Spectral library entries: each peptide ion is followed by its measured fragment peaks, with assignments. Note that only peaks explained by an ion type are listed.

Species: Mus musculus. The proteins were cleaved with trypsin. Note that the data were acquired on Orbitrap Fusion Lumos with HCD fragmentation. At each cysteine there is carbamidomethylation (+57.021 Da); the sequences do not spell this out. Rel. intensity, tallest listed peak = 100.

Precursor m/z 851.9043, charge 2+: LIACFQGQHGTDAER
(175.118 39) y1, (199.179 58) a2, (227.174 50) b2, (232.074 25) internal-AC, (298.210 19) b3, (375.197 60) y3, (458.241 13) b4, (490.224 14) y4, (623.281 26) y11^2+, (648.294 70) y6
(703.299 44) y12^2+, (730.311 19) y13-17^2+, (738.817 99) y13^2+, (785.352 81) y7, (795.360 24) y14^2+, (842.893 14) precursor-18^2+, (843.394 26) precursor-17^2+, (913.412 26) y8, (970.432 100) y9, (1081.471 20) y10-17
(1098.495 34) y10, (1245.565 34) y11, (1405.594 16) y12, (1476.643 16) y13, (1477.639 20) y13 M+1
Conf.: firm

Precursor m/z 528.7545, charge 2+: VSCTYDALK
(129.102 80) y1-18, (130.085 24) y1-17, (133.042 19) imm(C(cam)), (136.075 100) imm(Y), (147.112 47) y1, (159.112 38) a2, (187.107 29) b2, (331.234 25) y3, (428.248 19) y4-18, (519.749 17) precursor-18^2+
(609.326 38) y5, (710.370 67) y6, (870.406 62) y7, (957.447 95) y8
Conf.: firm

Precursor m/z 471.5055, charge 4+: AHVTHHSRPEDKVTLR
(175.118 36) y1, (181.108 18) a2, (209.103 85) b2, (237.135 11) internal-HV, (239.113 12) internal-TH, (308.171 20) b3, (389.250 60) y3, (446.581 33) y11^3+, (453.747 29) y15^4+, (453.995 40) y15^4+ M+1
(454.243 38) y15^4+ M+2, (467.004 15) precursor-18^4+, (475.240 13) internal-HVTH, (488.318 40) y4, (492.268 47) y12^3+, (525.947 20) y13^3+, (558.972 40) y14^3+, (600.838 52) y10^2+, (616.414 20) y5, (634.298 13) b11^2+
(660.361 15) y11-18^2+, (669.369 100) y11^2+, (698.348 13) b12^2+, (737.902 21) y12^2+, (788.424 12) y13^2+
Conf.: firm

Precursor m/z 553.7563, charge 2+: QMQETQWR
(175.118 26) y1, (232.111 13) a2, (242.095 22) b2-18, (243.079 15) b2-17, (258.108 10) internal-QE, (260.106 12) b2, (361.198 32) y2, (371.138 24) b3-17, (415.201 12) y6-18^2+, (489.257 26) y3
(544.751 100) precursor-18^2+, (590.305 60) y4, (701.336 12) y5-18, (719.349 55) y5, (830.383 25) y6-17, (847.406 76) y6
Conf.: firm